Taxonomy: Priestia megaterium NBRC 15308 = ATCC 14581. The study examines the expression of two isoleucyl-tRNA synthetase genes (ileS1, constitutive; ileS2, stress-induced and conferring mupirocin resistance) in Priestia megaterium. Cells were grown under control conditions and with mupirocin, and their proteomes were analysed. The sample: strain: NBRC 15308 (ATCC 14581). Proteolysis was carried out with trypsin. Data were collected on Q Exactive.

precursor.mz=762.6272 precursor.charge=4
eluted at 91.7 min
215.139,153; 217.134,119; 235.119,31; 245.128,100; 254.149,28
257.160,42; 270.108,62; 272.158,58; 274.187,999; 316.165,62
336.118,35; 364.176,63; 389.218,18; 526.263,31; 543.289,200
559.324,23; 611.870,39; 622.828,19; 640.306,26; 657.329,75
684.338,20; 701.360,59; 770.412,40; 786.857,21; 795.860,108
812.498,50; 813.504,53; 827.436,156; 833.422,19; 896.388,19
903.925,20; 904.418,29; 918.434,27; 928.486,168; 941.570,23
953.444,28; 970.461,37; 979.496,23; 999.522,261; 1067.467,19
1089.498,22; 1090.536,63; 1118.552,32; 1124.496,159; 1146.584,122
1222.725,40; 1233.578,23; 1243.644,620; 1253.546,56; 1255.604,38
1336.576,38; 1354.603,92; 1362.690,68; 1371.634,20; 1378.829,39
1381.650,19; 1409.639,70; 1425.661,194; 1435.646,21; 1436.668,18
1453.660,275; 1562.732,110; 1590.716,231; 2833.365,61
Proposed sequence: TLGYDFEAGRLDETVHPFATGLNPGDVR, probability 90%
Modified residues: none | Molecular formula: C135H203N37O44 | Calculated mass: 3046.4785 Da | Explained intensity: 61% | Observed mass: 3046.480 Da
Peak identities:
b2: 215.139
internal PF-28: 217.134
internal HP: 235.119
internal PF: 245.128
b3-18: 254.149
y2-17: 257.160
internal PGD: 270.108
b3: 272.158
y2: 274.187
internal PFA: 316.165
internal GYD: 336.118
y3: 389.218
y5-17: 526.263
y5: 543.289
y6-17: 640.306
y6: 657.329
y7: 770.412
y8: 827.436
y23^3+: 833.422
y9: 928.486
y10: 999.522
y11: 1146.584
y12: 1243.644
y13-18: 1362.690
y26: 2833.365